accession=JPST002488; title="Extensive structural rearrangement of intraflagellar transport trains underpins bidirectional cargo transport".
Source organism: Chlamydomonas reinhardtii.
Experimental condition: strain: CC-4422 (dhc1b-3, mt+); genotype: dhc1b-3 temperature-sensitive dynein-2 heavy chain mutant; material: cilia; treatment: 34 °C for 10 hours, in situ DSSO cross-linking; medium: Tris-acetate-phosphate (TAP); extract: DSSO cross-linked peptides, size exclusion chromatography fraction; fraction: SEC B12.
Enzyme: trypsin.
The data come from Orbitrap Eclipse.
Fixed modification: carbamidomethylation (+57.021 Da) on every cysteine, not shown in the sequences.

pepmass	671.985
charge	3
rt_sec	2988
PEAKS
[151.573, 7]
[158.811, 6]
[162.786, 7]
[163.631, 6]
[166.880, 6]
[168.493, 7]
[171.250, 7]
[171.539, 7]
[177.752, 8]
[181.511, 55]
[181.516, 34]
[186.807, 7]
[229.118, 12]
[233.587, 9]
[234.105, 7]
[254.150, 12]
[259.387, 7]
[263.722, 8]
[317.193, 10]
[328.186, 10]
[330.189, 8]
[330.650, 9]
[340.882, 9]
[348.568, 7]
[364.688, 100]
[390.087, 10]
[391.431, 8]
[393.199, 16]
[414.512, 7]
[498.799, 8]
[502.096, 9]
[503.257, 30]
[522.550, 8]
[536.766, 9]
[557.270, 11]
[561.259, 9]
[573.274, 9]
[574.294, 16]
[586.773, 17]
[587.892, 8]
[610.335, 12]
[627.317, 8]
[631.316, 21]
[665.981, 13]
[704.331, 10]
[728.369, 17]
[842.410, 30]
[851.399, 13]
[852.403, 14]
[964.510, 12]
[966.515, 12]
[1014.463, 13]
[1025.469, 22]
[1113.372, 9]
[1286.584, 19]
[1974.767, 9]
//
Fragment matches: 317.19 -> y3+; 503.26 -> y5+; 574.29 -> y6+; 631.32 -> y7+; 728.37 -> y8+; 364.69 -> y8++; 393.20 -> y9++; 842.41 -> y10+; 1025.47 -> b10+; 586.77 -> b11++; 1286.58 -> b13+; 557.27 -> y6-NH3+; 665.98 -> precursor-H2O+++
Top candidate: LSDDPHFAAAFGGPGAADAAR - strong
Calculated mass: 2012.9341 Da | Backbone bonds with an ion: 8 of 20 | Protein's organism: Chlamydomonas reinhardtii | Precursor neutral mass: 2012.933 Da